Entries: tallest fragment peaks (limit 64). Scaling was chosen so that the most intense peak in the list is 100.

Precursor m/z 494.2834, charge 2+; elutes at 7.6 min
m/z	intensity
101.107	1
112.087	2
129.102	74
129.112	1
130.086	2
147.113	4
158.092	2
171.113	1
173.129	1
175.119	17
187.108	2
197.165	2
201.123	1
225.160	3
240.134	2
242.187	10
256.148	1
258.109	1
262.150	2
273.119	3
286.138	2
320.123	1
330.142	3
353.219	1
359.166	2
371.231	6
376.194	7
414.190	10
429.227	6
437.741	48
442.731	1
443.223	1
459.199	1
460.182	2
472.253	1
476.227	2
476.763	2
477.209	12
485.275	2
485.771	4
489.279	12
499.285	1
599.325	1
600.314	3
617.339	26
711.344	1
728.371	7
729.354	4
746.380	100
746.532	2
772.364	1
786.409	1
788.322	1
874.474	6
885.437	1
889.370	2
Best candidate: LKEQINSR (0.99)
PTMs: none | Molecular formula: C41H74N14O14 | Calculated mass: 986.5509 Da | Precursor error: +1.4 ppm | Cleavages seen: 7 of 7 | Neutral mass: 986.552 Da | Stretches of unproven order: none
Annotated peaks: 101.107: imm(K), 112.087: imm(R-NH3), 129.112: imm(R), 158.092: y1-NH3, 175.119: y1, 225.160: b2-NH3, 242.187: b2, 258.109: int. EQ, 262.150: y2, 353.219: b3-H2O, 359.166: y3-NH3, 371.231: b3, 376.194: y3, 429.227: y7-NH3++, 437.741: y7++, 443.223: int. QINS, 472.253: y4-NH3, 485.275: p-H2O++, 485.771: p-NH3++, 489.279: y4, 499.285: b4, 599.325: y5-H2O, 600.314: y5-NH3, 617.339: y5, 728.371: y6-H2O, 729.354: y6-NH3, 746.380: y6, 874.474: y7

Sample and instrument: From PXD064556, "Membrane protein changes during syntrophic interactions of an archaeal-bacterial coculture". The study's record names Nitratidesulfovibrio vulgaris str. Hildenborough and Methanococcus maripaludis S2. Experimental condition: treatment: monoculture; material: whole cells; medium: CCMA medium, anaerobic, 37 °C; time: stationary phase. For digestion, trypsin was used. MS instrument: Orbitrap Exploris 480 | fragmentation: HCD.